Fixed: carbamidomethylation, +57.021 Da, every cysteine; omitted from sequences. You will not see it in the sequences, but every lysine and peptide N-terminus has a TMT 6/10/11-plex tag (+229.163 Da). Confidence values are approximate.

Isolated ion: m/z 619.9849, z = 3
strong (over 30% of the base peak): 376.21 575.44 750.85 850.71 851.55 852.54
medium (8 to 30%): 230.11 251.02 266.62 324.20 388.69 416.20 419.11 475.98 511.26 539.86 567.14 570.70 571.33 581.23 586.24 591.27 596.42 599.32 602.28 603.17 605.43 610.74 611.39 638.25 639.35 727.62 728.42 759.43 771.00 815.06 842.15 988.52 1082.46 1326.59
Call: EMTYQAEEDRK 99%
PTMs: only the fixed ones
Calculated monoisotopic mass: 1856.9344 Da
Precursor error: -0.8 ppm
Matched intensity: 22%
Bonds covered: 6 of 10
Fragment assignments: y1 at 376.21; y2 2+ at 266.62; y3 2+ at 324.20; y4 2+ at 388.69; y10 2+ at 750.85; b3 at 591.27; b7 at 1082.46; b9 at 1326.59; y4-NH3 at 759.43

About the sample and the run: Biological source: Mus musculus. Protease used: trypsin. The instrument in this experiment was Orbitrap Fusion Lumos; ions were fragmented by CID. The fragment scans are low resolution (about ±0.5 m/z).